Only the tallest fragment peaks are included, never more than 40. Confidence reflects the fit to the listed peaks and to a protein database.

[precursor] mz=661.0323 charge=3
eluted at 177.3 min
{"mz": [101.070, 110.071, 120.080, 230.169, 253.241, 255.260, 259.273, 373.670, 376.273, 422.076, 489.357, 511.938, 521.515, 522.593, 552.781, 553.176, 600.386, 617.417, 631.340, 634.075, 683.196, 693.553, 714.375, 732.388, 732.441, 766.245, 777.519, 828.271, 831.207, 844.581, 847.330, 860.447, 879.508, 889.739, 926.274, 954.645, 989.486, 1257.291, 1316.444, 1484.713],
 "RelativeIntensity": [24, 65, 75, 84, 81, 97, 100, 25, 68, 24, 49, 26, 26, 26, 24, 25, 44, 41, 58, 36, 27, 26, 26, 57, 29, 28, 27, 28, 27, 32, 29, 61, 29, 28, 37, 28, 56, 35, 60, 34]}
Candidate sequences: {"[+229.1629]-QC[+57.0215]LTQELFDQLK[+229.1629]": "99%"}
Modified residues: a TMT 6/10/11-plex tag on the N-terminus, carbamidomethylation on C2 and a TMT 6/10/11-plex tag on K12; Chemical formula: C82[13C]8H147N19[15N]2O26S; Matched intensity: 41%; Cleavages seen: 9 of 11; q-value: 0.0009; Measured neutral mass: 1980.075 Da
Fragment annotation: 230.169 [cleaved tag], 120.080 [immonium F], 376.273 [y1], 860.447 [b5], 631.340 [b3], 732.388 [b4], 989.486 [b6], 489.357 [y2], 600.386 [y3-17], 617.417 [y3], 732.441 [y4], 879.508 [y5], 714.375 [b4-18], 101.070 [immonium Q]

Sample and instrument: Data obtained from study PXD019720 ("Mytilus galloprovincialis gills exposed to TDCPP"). The sample material stems from Mytilus galloprovincialis. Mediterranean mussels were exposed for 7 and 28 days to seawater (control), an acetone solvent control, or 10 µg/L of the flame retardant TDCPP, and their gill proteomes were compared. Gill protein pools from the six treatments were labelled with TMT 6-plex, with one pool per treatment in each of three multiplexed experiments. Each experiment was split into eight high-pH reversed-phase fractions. Sample details: run type: fraction series; material: gills; mixed conditions: control, solvent control (acetone) and TDCPP 10 µg/L at 7 and 28 days; extract: high pH reversed-phase peptide fraction; fraction: fraction 5. The peptides result from digestion with trypsin. Spectra were acquired on LTQ Orbitrap Elite.